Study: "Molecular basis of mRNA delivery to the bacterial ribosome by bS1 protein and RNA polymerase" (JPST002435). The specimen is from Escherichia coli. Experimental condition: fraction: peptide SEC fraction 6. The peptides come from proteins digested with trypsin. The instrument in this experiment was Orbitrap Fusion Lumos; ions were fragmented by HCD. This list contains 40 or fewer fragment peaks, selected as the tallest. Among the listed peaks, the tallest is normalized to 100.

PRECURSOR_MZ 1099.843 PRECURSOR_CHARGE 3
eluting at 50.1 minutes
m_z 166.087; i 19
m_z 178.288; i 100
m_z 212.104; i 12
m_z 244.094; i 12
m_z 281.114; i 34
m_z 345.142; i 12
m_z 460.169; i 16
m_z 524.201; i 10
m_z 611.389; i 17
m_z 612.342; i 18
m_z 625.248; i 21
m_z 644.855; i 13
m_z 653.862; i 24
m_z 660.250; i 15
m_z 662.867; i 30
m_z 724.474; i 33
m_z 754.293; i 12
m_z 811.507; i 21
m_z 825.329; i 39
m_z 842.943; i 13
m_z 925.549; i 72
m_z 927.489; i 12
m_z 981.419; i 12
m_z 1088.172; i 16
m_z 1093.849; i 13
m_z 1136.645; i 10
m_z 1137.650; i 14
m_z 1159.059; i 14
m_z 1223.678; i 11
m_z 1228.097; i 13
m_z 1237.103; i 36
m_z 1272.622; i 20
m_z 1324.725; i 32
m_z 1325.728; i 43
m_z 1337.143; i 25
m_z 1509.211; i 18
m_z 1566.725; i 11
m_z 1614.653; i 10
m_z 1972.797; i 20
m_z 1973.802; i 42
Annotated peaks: none
Best candidate: none found
Neutral mass: 3296.507 Da